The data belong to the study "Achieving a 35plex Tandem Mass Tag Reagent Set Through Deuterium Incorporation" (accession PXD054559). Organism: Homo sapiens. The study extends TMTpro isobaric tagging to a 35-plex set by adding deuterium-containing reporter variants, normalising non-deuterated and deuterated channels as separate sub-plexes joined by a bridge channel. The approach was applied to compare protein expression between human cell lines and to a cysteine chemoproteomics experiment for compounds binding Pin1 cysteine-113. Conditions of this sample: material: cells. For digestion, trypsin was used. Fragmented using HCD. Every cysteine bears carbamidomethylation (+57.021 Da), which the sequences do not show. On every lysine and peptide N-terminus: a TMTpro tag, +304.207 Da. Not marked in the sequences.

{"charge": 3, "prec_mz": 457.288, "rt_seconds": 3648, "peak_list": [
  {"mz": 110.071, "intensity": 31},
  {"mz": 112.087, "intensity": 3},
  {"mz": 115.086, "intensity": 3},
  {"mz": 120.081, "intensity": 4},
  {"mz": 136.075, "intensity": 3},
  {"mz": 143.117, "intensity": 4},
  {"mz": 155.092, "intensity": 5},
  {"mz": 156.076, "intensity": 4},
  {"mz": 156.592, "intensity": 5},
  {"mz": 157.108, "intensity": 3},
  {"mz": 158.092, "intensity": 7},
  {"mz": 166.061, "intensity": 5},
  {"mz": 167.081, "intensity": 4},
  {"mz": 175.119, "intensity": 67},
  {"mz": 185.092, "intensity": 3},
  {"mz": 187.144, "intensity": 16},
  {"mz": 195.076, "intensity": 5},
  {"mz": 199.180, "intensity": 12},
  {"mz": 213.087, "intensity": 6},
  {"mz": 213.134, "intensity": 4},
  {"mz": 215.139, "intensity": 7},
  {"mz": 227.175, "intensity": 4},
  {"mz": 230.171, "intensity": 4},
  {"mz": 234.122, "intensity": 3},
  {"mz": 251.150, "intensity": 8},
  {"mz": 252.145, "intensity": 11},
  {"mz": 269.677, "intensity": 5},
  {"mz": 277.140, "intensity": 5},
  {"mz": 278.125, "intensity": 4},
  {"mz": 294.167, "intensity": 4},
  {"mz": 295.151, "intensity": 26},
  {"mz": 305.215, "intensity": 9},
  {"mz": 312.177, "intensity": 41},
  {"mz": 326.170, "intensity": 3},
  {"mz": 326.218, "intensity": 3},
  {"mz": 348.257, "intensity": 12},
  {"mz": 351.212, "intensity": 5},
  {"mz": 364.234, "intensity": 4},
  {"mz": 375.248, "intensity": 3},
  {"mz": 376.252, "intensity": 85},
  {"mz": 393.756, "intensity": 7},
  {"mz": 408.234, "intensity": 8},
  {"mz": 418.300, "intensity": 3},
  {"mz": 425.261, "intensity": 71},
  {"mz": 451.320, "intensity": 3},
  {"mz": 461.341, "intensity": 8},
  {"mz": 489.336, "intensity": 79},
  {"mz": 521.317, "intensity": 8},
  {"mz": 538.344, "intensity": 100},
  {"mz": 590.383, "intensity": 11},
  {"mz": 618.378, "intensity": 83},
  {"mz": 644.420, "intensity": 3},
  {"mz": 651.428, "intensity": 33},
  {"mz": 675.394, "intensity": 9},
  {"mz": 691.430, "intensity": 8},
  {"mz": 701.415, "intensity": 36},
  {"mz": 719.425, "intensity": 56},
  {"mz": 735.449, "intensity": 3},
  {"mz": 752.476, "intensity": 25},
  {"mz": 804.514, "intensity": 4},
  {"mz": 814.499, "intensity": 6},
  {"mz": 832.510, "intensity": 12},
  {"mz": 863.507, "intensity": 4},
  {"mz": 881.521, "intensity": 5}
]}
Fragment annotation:
* 175.12 = y(1)+
* 312.18 = y(2)+
* 156.59 = y(2)++
* 425.26 = y(3)+
* 213.13 = y(3)++
* 538.34 = y(4)+
* 269.68 = y(4)++
* 651.43 = y(5)+
* 326.22 = y(5)++
* 752.48 = y(6)+
* 881.52 = y(7)+
* 376.25 = b(1)+
* 489.34 = b(2)+
* 618.38 = b(3)+
* 719.43 = b(4)+
* 832.51 = b(5)+
* 157.11 = y(1)-H2O+
* 158.09 = y(1)-NH3+
* 294.17 = y(2)-H2O+
* 295.15 = y(2)-NH3+
* 408.23 = y(3)-NH3+
* 521.32 = y(4)-NH3+
* 735.45 = y(6)-NH3+
* 863.51 = y(7)-H2O+
* 701.42 = b(4)-H2O+
* 814.50 = b(5)-H2O+
* 348.26 = a(1)+
* 461.34 = a(2)+
* 590.38 = a(3)+
* 691.43 = a(4)+
* 804.51 = a(5)+
* 187.14 = internal TL-CO
* 199.18 = internal LL-CO
* 215.14 = internal TL
* 227.18 = internal LL
* 251.15 = internal IH
* 364.23 = internal LIH
* 110.07 = imm. H
* 112.09 = imm. R-NH3
* 305.22 = intact tag
Candidate: ALETLLIHR
Confidence: very high, 99%
Chemical formula: C56[13C]7H109N15[15N]2O16
Matched intensity: 90%
Backbone bonds with an ion: 8 of 8
Protein: Delta-1-pyrroline-5-carboxylate synthase (ALDH18A1, P54886)
Residues: 614-622
Measured neutral mass: 1368.842 Da